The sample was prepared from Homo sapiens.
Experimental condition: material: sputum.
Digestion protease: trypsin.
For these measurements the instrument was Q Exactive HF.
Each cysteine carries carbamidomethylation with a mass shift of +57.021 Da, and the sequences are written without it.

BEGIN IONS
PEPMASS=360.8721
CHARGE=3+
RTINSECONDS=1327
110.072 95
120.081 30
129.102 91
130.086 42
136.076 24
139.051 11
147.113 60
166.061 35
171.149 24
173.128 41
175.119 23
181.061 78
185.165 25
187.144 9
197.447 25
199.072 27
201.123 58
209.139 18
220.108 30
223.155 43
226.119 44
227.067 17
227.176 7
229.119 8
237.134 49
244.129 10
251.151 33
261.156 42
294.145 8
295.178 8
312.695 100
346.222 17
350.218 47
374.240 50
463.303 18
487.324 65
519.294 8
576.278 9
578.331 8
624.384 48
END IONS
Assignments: 110.072 (immonium H); 129.102 (y1-H2O); 130.086 (y1-NH3); 147.113 (y1); 227.067 (b2-H2O); 244.129 (y2-NH3); 261.156 (y2); 312.695 (y5++); 350.218 (internal-IVH); 374.240 (y3); 463.303 (internal-IVHI); 487.324 (y4); 576.278 (b5-H2O); 624.384 (y5)
Peptide: EDIVHILNK (prob. 99%)
PTMs: none | Elemental formula: C48H81N13O15 | Theoretical neutral mass: 1079.5975 Da | Explained intensity: 50% | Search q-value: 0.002 | Measured neutral mass: 1079.594 Da | Cleavage: one end was not made by the enzyme | Order taken from the database: E1-V4